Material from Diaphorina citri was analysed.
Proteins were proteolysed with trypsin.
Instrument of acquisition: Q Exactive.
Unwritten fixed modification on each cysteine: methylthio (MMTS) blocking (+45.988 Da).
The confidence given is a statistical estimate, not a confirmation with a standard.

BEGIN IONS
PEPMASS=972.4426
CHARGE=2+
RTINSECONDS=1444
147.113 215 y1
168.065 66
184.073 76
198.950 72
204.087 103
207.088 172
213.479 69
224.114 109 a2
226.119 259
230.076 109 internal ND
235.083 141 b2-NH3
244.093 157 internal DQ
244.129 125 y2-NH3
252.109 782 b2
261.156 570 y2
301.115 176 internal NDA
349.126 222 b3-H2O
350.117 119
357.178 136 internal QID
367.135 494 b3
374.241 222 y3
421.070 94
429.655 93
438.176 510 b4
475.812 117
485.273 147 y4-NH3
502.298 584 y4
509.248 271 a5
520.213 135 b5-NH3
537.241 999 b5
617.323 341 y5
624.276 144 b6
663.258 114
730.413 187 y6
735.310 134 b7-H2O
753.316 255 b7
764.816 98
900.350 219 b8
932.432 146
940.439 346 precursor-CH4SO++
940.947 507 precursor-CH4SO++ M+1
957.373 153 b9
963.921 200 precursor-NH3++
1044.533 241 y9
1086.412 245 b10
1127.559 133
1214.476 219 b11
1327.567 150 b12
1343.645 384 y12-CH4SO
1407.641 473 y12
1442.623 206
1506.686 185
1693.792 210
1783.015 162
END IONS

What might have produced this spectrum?
- HNDAVSEM(+15.99)GEQIDQLNK (confidence 0.99)

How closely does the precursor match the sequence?
The calculated value is m/z 972.4418, and the resulting error is +0.8 ppm.

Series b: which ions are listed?
b2, b3, b4, b5, b6, b7, b8, b9, b10, b11 and b12.

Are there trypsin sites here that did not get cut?
No missed sites.

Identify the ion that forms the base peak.
Assignment for m/z 537.241: b5, i.e. the first 5 residues (HNDAV), charge 1+.